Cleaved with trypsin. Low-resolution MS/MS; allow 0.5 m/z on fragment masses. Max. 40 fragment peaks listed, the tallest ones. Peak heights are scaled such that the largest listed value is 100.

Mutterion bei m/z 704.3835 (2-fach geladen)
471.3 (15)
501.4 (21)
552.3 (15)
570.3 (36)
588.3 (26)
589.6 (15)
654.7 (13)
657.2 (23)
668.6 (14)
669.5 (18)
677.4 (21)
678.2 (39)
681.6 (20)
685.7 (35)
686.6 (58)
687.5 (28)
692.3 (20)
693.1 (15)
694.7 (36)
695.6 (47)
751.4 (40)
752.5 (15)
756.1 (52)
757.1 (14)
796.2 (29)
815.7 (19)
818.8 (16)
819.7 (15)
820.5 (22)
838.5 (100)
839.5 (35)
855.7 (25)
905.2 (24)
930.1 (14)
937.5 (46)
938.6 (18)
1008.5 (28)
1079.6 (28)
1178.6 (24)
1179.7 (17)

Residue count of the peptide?
It contains 13 residues.

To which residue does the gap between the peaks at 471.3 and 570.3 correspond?
They sit 99.0 apart, and that matches valine (V) (residue mass 99.1).

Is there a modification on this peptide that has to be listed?
Modifications to report: none.

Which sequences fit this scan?
TQVAAVSYSNVIR
P(correct): 0.99

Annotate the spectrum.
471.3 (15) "b5"
501.4 (21) "y4"
552.3 (15) "b6-H2O"
570.3 (36) "b6"
588.3 (26) "y5"
589.6 (15) "unknown"
654.7 (13) "unknown"
657.2 (23) "b7"
668.6 (14) "unknown"
669.5 (18) "unknown"
677.4 (21) "unknown"
678.2 (39) "unknown"
681.6 (20) "unknown"
685.7 (35) "unknown"
686.6 (58) "unknown"
687.5 (28) "unknown"
692.3 (20) "unknown"
693.1 (15) "unknown"
694.7 (36) "unknown"
695.6 (47) "prec-H2O^2"
751.4 (40) "y6"
752.5 (15) "y6 iso1"
756.1 (52) "unknown"
757.1 (14) "unknown"
796.2 (29) "unknown"
815.7 (19) "unknown"
818.8 (16) "unknown"
819.7 (15) "unknown"
820.5 (22) "b8"
838.5 (100) "y7"
839.5 (35) "y7 iso1"
855.7 (25) "unknown"
905.2 (24) "unknown"
930.1 (14) "unknown"
937.5 (46) "y8"
938.6 (18) "y8 iso1"
1008.5 (28) "y9"
1079.6 (28) "y10"
1178.6 (24) "y11"
1179.7 (17) "y11 iso1"

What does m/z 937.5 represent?
The peak at m/z 937.5 is y8: the last 8 residues (VSYSNVIR), charge 1+.